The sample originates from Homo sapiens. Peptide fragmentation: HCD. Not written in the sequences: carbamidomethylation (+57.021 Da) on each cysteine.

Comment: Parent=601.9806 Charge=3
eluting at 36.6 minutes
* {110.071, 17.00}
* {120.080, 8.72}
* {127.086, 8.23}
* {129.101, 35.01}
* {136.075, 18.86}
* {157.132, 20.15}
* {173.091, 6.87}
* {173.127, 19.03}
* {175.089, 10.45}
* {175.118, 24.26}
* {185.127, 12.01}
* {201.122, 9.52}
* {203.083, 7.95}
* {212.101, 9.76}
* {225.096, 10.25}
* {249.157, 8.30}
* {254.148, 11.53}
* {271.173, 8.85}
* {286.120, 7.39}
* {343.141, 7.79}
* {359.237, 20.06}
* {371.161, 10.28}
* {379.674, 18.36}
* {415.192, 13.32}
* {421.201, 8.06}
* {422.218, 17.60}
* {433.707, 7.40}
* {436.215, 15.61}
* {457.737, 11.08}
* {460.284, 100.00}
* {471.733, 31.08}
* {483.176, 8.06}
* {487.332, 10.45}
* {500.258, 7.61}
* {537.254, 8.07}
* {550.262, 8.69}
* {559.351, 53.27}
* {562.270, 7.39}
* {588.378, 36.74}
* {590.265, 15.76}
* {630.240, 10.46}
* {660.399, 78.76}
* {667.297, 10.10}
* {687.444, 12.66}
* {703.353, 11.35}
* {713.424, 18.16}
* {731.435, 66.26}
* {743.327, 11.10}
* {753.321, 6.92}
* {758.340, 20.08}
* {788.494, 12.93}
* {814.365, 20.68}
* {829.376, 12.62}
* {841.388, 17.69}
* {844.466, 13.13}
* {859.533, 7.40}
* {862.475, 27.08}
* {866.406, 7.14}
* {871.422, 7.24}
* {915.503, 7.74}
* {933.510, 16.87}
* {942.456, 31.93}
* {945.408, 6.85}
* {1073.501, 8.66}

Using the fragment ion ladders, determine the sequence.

The precursor sits at m/z 601.9806 with charge 3+, so the neutral mass is 1802.920 Da.

We read the y series from the C-terminus, starting from water plus a proton (19.018):
y1 175.118: +156.100 = R
y3 359.237: +184.119 = possibly A + L/I
y4 460.284: +101.047 = T
y5 559.351: +99.067 = V
y6 660.399: +101.048 = T
y7 731.435: +71.036 = A
y8 862.475: +131.040 = M
y9 933.510: +71.035 = A
The last y ion falls 870.42 short of MH+, which corresponds to an unread stretch

Starting from a proton (1.007), the b series reads from the N-terminus:
b 500.258: +499.251 = an unread stretch
b 758.340: +258.082 = possibly E + E
b 871.422: +113.082 = L/I
b 942.456: +71.034 = A
b 1073.501: +131.045 = M

The steps fix {499.251}{258.082}LAMATVT{184.119}R, where a mass stands for residues that they leave open. L stands for leucine or isoleucine, which have the same mass.

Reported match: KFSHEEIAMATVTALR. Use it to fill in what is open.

- KFSH: calculated 499.254, observed 499.251
- EE: calculated 258.085, observed 258.082
- AL: calculated 184.121, observed 184.119
The whole peptide comes to 1802.935 Da, against 1802.920 measured.

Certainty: 99%
Marked peaks:
- y1, 175.118
- y3, 359.237
- y4, 460.284
- y5, 559.351
- y6, 660.399
- y7, 731.435
- y8, 862.475
- y9, 933.510
- b4, 500.258
- b6, 758.340
- b6^2, 379.674
- b7, 871.422
- b7^2, 436.215
- b8, 942.456
- b8^2, 471.733
- b9, 1073.501
- b9^2, 537.254
- y2-NH3, 271.173
- y7-H2O, 713.424
- y8-H2O, 844.466
- y9-H2O, 915.503
- b6-NH3^2, 371.161
- internal-IA-CO, 157.132
- internal-AT, 173.091
- internal-TV-CO, 173.127
- internal-AM-CO, 175.089
- internal-IA, 185.127
- internal-TV, 201.122
- internal-AM, 203.083
- internal-SH, 225.096
- internal-SHEE, 483.176
- imm(H), 110.071
- imm(F), 120.080